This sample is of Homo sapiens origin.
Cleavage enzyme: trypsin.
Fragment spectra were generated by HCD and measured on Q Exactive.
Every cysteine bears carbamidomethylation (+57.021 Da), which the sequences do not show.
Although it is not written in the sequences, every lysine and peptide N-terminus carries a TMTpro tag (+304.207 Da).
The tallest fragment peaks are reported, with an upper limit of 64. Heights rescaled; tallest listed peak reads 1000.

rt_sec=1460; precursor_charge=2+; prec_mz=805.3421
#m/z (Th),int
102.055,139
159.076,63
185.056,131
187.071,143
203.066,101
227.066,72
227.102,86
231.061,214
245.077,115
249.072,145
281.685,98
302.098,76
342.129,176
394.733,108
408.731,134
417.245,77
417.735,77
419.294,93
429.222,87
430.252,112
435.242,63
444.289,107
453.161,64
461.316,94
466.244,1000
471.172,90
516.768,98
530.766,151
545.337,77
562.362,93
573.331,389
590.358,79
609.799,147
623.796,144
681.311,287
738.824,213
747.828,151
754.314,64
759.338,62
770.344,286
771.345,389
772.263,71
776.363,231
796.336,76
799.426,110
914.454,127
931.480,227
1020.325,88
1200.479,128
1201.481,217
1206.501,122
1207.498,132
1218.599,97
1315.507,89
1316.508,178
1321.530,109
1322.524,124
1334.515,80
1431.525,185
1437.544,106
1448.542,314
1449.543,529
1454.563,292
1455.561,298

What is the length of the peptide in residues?
It has 11 residues.

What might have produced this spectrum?
REPEDEGEDDD
ID confidence: 99%

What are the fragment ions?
{"y2+": 249.072, "y9+": 1020.325, "b1+": 461.316, "b2+": 590.358, "b5+": 931.480, "b5++": 466.244, "b6++": 530.766, "b8++": 623.796, "b9++": 681.311, "b10++": 738.824, "y2-H2O+": 231.061, "b2-NH3+": 573.331, "b4-NH3+": 799.426, "b5-NH3+": 914.454, "a2+": 562.362, "p-H2O++": 796.336, "int(DEG)": 302.098, "int(PED)": 342.129, "int(EPED)": 471.172, "immonium E": 102.055}

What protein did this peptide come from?
Acidic leucine-rich nuclear phosphoprotein 32 family member A (ANP32A, P39687), residues 239 to 249.

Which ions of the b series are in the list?
b1, b2, b5, b6, b8, b9 and b10.

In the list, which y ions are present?
y2 and y9.

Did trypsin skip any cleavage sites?
1; cleavage was missed after R1.